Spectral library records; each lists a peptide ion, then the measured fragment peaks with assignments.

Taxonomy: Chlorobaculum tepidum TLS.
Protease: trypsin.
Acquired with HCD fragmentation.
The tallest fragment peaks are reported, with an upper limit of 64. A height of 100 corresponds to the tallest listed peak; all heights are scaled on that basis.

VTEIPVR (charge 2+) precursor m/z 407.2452
183.113: 28 = b2-H2O+
183.149: 1 = internal-IP-CO
185.092: 3
186.088: 1
186.124: 7
197.129: 18 = internal-PV
201.123: 21 = b2+
203.093: 1
203.103: 14 = internal-TE-CO
207.113: 1
211.144: 2 = internal-IP
213.087: 6 = internal-TE-H2O
214.155: 5
215.139: 8 = internal-EI-CO
225.098: 2
231.098: 23 = internal-TE
233.129: 5
240.135: 1
241.082: 2
243.134: 3 = internal-EI
245.077: 1
246.099: 1
249.160: 2
255.146: 2
257.161: 4 = y2-NH3+
259.075: 1
260.089: 1
261.124: 2
274.188: 4 = y2+
284.158: 1
284.173: 2
306.661: 1
309.158: 1
310.177: 3
311.208: 5
312.156: 17 = b3-H2O+
329.219: 2
330.166: 3 = b3+
334.182: 1
340.186: 1 = internal-EIP
341.182: 1
343.187: 3
344.182: 2 = internal-TEI
348.707: 1 = y6-H2O++
353.230: 5 = y3-H2O+
354.214: 53 = y3-NH3+
371.241: 92 = y3+
375.186: 1
409.232: 1
441.216: 1
466.315: 2 = y4-H2O+
467.298: 5 = y4-NH3+
484.324: 76 = y4+
556.302: 1
571.320: 2
595.356: 13 = y5-H2O+
596.346: 4 = y5-NH3+
602.328: 1
613.367: 100 = y5+
670.388: 5
696.403: 4 = y6-H2O+
714.414: 78 = y6+
724.399: 7
Reliability: secure, 99%

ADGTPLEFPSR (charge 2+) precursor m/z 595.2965
183.149: 11 = internal-PL-CO
187.071: 12 = b2+
187.144: 25
199.108: 1 = internal-TP
207.113: 2
210.088: 1
211.144: 7 = internal-PL
215.139: 33
216.134: 8
226.082: 1 = b3-H2O+
228.098: 4
234.145: 42
235.108: 5
238.082: 1
243.098: 2
244.093: 8 = b3+
246.109: 2
253.118: 1
256.093: 4 = internal-DGT-H2O
274.103: 2 = internal-DGT
281.125: 5
284.088: 1
299.135: 8
299.172: 1
300.119: 6
309.119: 2
317.146: 3 = a4+
317.186: 3
327.130: 6 = b4-H2O+
340.187: 5 = internal-PLE
342.177: 5 = y3-NH3+
345.140: 5 = b4+
345.192: 1
359.204: 12 = y3+
362.208: 11
363.203: 7
376.188: 1
381.213: 87
423.230: 19 = y7++
431.229: 2
449.240: 5
459.260: 1
464.747: 1 = y8-H2O++
487.255: 2 = internal-PLEF
489.246: 2 = y4-NH3+
493.259: 3 = y9-H2O++
494.297: 4
506.272: 25 = y4+
551.319: 3
577.285: 2
577.335: 7
617.305: 3 = y5-H2O+
635.314: 26 = y5+
646.352: 1
745.421: 1
748.398: 18 = y6+
827.440: 2 = y7-H2O+
828.427: 3 = y7-NH3+
845.450: 100 = y7+
874.460: 1
946.501: 1 = y8+
985.509: 1 = y9-H2O+
1003.519: 6 = y9+
1118.550: 1 = y10+
Reliability: secure, 99%

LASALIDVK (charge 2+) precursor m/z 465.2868
185.128: 77 = b2+
187.108: 6
197.128: 2
199.180: 19 = internal-LI-CO
212.103: 12 = internal-ASA-H2O
219.149: 5
226.155: 2
227.139: 9
227.175: 10 = internal-LI
228.171: 6 = y2-H2O+
229.118: 6 = internal-ID
230.113: 7 = internal-ASA
246.181: 74 = y2+
254.150: 15 = b3-H2O+
272.160: 54 = b3+
285.135: 3
297.192: 5
298.176: 2
315.203: 9 = a4+
325.187: 9 = b4-H2O+
328.186: 2 = internal-IDV
329.193: 5
342.202: 29 = internal-LID
343.198: 21 = b4+
355.162: 3
357.251: 3
361.209: 46 = y3+
364.222: 3 = y7-H2O++
367.234: 4
369.177: 3
373.172: 5
385.245: 11 = internal-SALI
387.188: 6
399.225: 3
413.240: 8 = internal-ALID
428.288: 4 = a5+
438.271: 4 = b5-H2O+
441.270: 3 = internal-LIDV
456.281: 7 = b5+
458.224: 3
468.245: 4
474.292: 33 = y4+
482.261: 8
485.758: 3
486.255: 10
500.271: 24
553.298: 5
557.293: 3
571.308: 5
573.315: 12
587.376: 33 = y5+
599.340: 5
652.369: 4
654.331: 7
658.413: 23 = y6+
684.348: 3
702.354: 4
704.409: 4
727.436: 5 = y7-H2O+
745.445: 100 = y7+
755.430: 5
798.470: 13 = y8-H2O+
816.482: 45 = y8+
833.451: 5
Reliability: secure, 99%

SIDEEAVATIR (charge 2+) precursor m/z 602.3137
186.087: 6
197.128: 3
201.123: 17 = b2+
217.081: 6 = internal-DE-CO
229.118: 3 = internal-ID
242.149: 7
245.076: 15 = internal-DE
245.125: 4
250.118: 6
257.123: 5
261.122: 3
261.160: 3
262.151: 4
288.202: 4 = y2+
289.154: 3
304.130: 3
311.171: 7
316.150: 11 = b3+
325.187: 2
349.151: 5
356.194: 4
360.900: 3
360.925: 3
374.119: 7 = internal-DEE
389.250: 5 = y3+
392.193: 3
401.729: 2
420.186: 3
445.155: 7 = internal-DEEA
450.213: 9
460.288: 22 = y4+
474.235: 4
520.220: 2
537.245: 28
544.292: 3
549.417: 2
559.356: 20 = y5+
570.263: 2
630.394: 35 = y6+
666.304: 2
671.110: 3
683.342: 3
684.314: 41
702.398: 2
706.392: 3
759.436: 30 = y7+
782.405: 3
847.377: 26
870.468: 4 = y8-H2O+
879.462: 6
888.478: 26 = y8+
943.458: 7
961.420: 22
985.495: 5 = y9-H2O+
986.482: 4 = y9-NH3+
1002.576: 4
1003.505: 100 = y9+
1003.626: 5
1015.429: 5
1032.457: 22
1043.430: 3
1087.464: 3
1103.490: 12
1155.072: 3
Reliability: secure, 99%